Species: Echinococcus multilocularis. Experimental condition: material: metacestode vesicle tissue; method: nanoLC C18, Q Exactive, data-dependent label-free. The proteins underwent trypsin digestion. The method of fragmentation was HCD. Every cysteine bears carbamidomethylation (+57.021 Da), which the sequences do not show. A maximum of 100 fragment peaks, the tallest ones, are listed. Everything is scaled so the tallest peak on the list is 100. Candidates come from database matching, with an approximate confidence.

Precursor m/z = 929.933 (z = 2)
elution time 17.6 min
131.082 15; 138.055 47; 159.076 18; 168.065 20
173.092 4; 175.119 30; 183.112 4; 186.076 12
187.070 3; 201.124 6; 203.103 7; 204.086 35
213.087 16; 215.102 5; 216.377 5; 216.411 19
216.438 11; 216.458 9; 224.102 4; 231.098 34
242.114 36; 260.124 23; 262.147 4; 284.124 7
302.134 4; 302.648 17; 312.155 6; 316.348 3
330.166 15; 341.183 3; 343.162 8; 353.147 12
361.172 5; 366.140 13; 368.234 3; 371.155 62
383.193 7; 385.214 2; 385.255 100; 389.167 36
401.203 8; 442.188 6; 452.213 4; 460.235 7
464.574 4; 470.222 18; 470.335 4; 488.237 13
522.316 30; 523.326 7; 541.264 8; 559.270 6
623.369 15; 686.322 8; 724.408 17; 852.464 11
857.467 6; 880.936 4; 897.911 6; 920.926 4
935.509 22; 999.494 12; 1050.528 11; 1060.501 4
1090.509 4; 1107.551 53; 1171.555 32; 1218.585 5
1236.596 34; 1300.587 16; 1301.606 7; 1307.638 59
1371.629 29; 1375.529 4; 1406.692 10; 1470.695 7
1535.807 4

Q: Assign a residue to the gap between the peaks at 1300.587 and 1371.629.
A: A residue mass of 71.037, that of alanine (A), matches the observed gap of 71.042.

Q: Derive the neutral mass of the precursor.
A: 1857.851 Da; that is (m/z − 1.00728) times 2.

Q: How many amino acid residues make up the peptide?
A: It contains 17 residues.

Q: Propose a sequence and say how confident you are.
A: {"SATEVAEGDM(ox)QTTHPIR": "confident"}

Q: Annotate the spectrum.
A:
a2	131.082
b2	159.076
internal AT	173.092
y1	175.119
internal EG	187.070
internal TT	203.103
internal TE-18	213.087
internal TE	231.098
b3-18	242.114
b3	260.124
internal ATE-18	284.124
internal ATE	302.134
internal TEV-18	312.155
internal TEV	330.166
a4	361.172
y3-17	368.234
b4-18	371.155
y3	385.255
b4	389.167
internal ATEV	401.203
b5-18	470.222
b5	488.237
y4	522.316
b6-18	541.264
b6	559.270
y5	623.369
y12^2	686.322
y6	724.408
y7	852.464
precursor-18^2	920.926
y8-64	935.509
y8	999.494
y9-64	1050.528
y10-64	1107.551
y10	1171.555
y11-64	1236.596
y11	1300.587
y12-64	1307.638
y12	1371.629
y13-64	1406.692
y13	1470.695

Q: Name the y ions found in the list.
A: y1, y3, y4, y5, y6, y7, y8, y10, y11, y12 and y13.

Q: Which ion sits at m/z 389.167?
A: The ion b4 gives the peak at m/z 389.167; it corresponds to the first 4 residues (SATE), charge 1+.

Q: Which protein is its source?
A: 14-3-3 protein (EmuJ_001192500, A0A068Y0R4), residues 154 to 170.

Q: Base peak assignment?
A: The m/z 385.255 peak is y3, meaning the last 3 residues (PIR), charge 1+.